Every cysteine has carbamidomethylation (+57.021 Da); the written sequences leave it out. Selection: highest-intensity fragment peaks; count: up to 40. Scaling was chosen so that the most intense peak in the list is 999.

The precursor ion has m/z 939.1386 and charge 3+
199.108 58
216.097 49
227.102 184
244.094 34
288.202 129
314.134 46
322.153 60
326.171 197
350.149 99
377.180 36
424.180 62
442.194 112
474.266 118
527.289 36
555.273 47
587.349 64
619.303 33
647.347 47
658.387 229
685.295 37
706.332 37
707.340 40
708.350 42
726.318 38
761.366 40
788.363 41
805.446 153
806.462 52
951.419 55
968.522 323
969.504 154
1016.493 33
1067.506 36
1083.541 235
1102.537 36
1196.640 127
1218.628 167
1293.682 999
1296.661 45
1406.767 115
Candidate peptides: {"WYLENVYPESQLPLDYFALGEIR": "high"}
Calculated monoisotopic mass: 2814.3905 Da; Explained intensity: 81%; Backbone bonds with an ion: 11 of 22; From protein: GALNT (MEDL_31528, A0A8S3S805); Residues: 413-435; Precursor neutral mass: 2814.394 Da; Stretches of unproven order: W1-Y2, L3-Q11, G20-E21, I22-R23
Annotation:
- y(11), 1293.682
- y(8), 968.522
- y(9), 1083.541
- y(6), 658.387
- PLD internal, 326.171
- PE internal, 227.102
- y(7), 805.446
- y(2), 288.202
- y(10), 1196.640
- y(4), 474.266
- y(12), 1406.767
- PESQ internal, 442.194
- b(2), 350.149
- y(5), 587.349
- a(2), 322.153
- PE-28 internal, 199.108
- b(7)-17, 951.419
- SQ internal, 216.097
- PESQL internal, 555.273
- y(11)^2, 647.347
- PES internal, 314.134
- b(6)-17, 788.363
- PLDYFA internal, 707.340
- NVY internal, 377.180
- EN internal, 244.094

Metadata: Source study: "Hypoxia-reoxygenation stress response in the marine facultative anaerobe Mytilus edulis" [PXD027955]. Sampled organism(s): Mytilus edulis. Conditions of this sample: material: digestive gland mitochondria; extract: phosphoprotein enrichment; treatment: normoxic control. Digestion: trypsin. Run on Q Exactive.